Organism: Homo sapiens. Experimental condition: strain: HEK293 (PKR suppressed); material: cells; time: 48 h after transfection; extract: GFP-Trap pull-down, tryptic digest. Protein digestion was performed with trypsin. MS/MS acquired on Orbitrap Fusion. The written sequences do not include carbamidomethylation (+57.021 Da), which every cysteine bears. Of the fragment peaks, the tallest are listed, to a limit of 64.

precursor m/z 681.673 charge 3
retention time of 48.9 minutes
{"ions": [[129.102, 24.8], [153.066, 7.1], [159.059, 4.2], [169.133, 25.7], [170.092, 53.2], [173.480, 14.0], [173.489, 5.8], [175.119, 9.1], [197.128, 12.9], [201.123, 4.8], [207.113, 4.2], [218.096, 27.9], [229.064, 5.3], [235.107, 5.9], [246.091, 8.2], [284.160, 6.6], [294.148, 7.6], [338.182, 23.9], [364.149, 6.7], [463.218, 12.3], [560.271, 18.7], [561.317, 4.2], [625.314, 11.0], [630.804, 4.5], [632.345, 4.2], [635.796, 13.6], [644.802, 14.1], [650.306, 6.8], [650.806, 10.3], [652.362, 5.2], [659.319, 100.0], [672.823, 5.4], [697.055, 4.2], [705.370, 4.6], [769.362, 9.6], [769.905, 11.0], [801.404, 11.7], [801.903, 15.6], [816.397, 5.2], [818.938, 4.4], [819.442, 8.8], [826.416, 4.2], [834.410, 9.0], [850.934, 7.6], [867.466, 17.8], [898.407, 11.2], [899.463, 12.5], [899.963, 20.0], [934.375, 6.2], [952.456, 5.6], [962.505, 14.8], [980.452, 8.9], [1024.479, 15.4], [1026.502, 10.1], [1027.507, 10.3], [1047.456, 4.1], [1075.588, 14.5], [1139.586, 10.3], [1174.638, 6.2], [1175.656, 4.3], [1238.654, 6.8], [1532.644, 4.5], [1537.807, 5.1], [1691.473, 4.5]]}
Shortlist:
1. NMPVSFEVIKESGPPHM[+15.9949]K (prob. 99%)
PTMs: oxidation on M17 | Matched intensity: 38% | Neutral mass: 2041.997 Da | Order not shown by the fragments: N1-M2, S5-E7, S12-G13, P14-H16, M17-K18
Explained peaks: y1-H2O 129.10 | a2 218.10 | b2-NH3 229.06 | b2 246.09 | y2 294.15 | y5-CH4SO 561.32 | y5 625.31 | b12-NH3++ 672.82 | y7-CH4SO 705.37 | y7 769.36 | y14++ 801.40 | y14++ isotope 801.90 | y15-CH4SO++ 818.94 | y8-CH4SO 834.41 | y15++ 850.93 | y16-CH4SO++ 867.47 | y8 898.41 | y16++ 899.46 | y16++ isotope 899.96 | y9-CH4SO 962.51 | y9 1026.50 | y9 isotope 1027.51 | y10-CH4SO 1075.59 | y10 1139.59 | y11 1238.65 | y14-CH4SO 1537.81